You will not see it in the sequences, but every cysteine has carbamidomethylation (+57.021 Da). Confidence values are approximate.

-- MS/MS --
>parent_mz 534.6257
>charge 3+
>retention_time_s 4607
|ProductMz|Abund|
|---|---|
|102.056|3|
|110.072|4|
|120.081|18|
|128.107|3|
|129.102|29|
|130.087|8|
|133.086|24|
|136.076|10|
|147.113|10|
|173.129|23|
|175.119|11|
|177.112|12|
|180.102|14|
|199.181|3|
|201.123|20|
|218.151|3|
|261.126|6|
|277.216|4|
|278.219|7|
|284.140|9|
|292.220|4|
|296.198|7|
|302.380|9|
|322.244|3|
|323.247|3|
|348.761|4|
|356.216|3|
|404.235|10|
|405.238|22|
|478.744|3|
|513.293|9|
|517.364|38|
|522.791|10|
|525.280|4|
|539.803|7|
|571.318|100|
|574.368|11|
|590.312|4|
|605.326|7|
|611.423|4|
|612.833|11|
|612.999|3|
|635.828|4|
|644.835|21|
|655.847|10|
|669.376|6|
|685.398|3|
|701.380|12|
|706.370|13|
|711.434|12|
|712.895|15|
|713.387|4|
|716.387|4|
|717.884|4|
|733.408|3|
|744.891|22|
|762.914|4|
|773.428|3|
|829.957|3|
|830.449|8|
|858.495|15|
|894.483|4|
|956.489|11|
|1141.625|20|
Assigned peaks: y1 = 175.12, y5 = 574.37, y6 = 711.43, y6++ = 356.22, y7 = 858.50, y8++ = 522.79, y9 = 1141.63, y9++ = 571.32, y10++ = 644.84, y11++ = 701.38, y12++ = 744.89, b2 = 201.12, y10-CH4SO++ = 612.83, y10-H2O++ = 635.83, y11-CH4SO++ = 669.38, y12-CH4SO++ = 712.90, b3-H2O = 296.20, a2 = 173.13, p-CH4SO+++ = 513.29, internal LM(+15.99) = 261.13, internal PW = 284.14, imm(H) = 110.07, imm(F) = 120.08
Proposed peptides:
- LSLM(+15.99)PWFHGKITR, probability 99%
Mods: oxidation on M4
Chemical formula: C75H116N20O17S
Calculated monoisotopic mass: 1600.8548 Da
Precursor mass error: +0.3 ppm
Explained intensity: 53%
Cleavages seen: 9 of 12
Source protein: Tyrosine-protein kinase CSK (CSK, P41240)
Position in protein: 77-89
Taxon: Homo sapiens
Measured neutral mass: 1600.855 Da
Residues the ladder does not order: G9-T12

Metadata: Organism(s): Homo sapiens. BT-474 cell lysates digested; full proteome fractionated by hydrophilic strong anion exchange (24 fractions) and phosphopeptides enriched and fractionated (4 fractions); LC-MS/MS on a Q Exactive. Conditions of this sample: material: cultured breast cancer cells. Peptides were generated by digestion with trypsin. The experiment used HCD for fragmentation.